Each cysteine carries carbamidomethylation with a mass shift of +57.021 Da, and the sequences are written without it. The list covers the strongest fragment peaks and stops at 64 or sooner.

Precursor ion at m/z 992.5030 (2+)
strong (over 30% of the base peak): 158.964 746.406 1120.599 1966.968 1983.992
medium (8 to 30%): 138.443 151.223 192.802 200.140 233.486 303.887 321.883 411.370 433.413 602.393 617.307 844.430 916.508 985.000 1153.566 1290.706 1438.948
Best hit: STTGEFAGIGFAVPSNTISK
Match confidence: low
Precursor neutral mass: 1982.991 Da
Explained peaks:
* 746.406 = y7
* 916.508 = y9
* 1120.599 = y11
* 1290.706 = y13
* 1983.992 = prec

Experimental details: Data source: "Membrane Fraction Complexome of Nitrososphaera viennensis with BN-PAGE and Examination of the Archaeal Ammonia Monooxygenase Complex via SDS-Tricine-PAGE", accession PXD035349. Sample source (organism): Nitrososphaera viennensis EN76. Experimental condition: strain: EN76; material: membrane fraction; medium: freshwater medium with ammonium chloride and pyruvate; setting: continuous bioreactor culture; extract: n-dodecyl-beta-D-maltoside solubilised membrane proteins, gel bands. Proteins were cut into peptides with trypsin. Mass spectrometer used: Q Exactive HF. Fragment peaks have been charge-reduced to 1+ wherever their charge could be determined.